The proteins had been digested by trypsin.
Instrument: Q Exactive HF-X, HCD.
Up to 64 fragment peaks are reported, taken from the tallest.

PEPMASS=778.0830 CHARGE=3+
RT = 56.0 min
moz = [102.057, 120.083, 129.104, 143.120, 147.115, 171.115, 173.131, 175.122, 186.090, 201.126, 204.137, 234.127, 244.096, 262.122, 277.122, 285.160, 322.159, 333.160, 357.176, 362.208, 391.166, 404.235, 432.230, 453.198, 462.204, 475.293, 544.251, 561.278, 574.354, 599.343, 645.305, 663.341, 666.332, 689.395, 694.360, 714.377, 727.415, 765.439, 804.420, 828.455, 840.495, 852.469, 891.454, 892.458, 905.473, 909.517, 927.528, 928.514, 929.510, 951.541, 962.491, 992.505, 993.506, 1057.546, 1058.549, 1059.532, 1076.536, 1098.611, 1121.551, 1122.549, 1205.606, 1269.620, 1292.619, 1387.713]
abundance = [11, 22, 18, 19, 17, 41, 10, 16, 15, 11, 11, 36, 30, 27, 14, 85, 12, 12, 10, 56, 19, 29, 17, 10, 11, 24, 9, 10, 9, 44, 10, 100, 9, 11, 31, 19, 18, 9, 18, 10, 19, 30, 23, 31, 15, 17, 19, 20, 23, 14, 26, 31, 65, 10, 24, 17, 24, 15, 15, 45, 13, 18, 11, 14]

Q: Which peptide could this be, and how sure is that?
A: DQLKEILSLSENGTDDVISQK
Posterior probability: 99%
Competing matches: n/a

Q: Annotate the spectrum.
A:
147.115	y(1)+
362.208	y(3)+
475.293	y(4)+
689.395	y(6)+
804.420	y(7)+
905.473	y(8)+
962.491	y(9)+
1076.536	y(10)+
1292.619	y(12)+
244.096	b(2)+
727.415	b(6)+
840.495	b(7)+
927.528	b(8)+
714.377	b(13)++
129.104	y(1)-H2O+
909.517	b(8)-H2O+
102.057	E immonium
Likely co-fragmented peptide: SADGQFVSGGSILYR (2+), giving y(1)+ 175.122, y(7)+ 765.439, y(8)+ 852.469, y(9)+ 951.541, y(10)+ 1098.611